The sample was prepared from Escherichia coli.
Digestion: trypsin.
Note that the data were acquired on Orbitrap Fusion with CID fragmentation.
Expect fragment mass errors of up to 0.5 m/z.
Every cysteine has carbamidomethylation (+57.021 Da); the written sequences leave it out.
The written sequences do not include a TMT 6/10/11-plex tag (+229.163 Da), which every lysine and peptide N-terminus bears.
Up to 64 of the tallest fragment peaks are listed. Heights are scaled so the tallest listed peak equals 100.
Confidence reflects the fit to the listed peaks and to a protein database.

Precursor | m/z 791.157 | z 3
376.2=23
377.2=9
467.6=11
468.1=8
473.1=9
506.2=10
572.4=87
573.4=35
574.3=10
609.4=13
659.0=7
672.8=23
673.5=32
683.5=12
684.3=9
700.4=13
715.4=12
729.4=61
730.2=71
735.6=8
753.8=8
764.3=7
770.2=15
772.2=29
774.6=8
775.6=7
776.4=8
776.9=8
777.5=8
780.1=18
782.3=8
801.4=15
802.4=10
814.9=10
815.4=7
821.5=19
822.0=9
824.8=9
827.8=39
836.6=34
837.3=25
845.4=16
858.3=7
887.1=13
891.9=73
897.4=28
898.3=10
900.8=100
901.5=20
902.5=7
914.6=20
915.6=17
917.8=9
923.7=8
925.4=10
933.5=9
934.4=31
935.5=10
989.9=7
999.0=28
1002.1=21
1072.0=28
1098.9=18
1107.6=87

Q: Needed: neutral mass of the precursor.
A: 2370.449 Da = 3 × (m/z − 1.00728).

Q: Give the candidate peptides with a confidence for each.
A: FEAKPANQLLTQPVK
Assignment confidence: confident

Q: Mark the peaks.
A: y1 = 376.2 | b2 = 506.2 | y3 = 572.4 | y3 M+1 = 573.4 | b8^2+ = 672.8 | y4-NH3 = 683.5 | y4 = 700.4 | b9^2+ = 729.4 | b10-H2O^2+ = 776.9 | y5 = 801.4 | y5 M+1 = 802.4 | b11^2+ = 836.6 | b12^2+ = 900.8 | y6 = 914.6 | y13^2+ = 933.5 | b4 = 934.4 | b4 M+1 = 935.5

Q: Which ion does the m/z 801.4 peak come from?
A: m/z 801.4: y5, the last 5 residues (TQPVK), charge 1+.

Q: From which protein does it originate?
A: Mannose-6-phosphate isomerase (manA, P00946), residues 293 to 307.

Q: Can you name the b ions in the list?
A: b2, b4, b8, b9, b11 and b12.

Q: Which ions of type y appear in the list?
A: y1, y3, y4, y5, y6 and y13.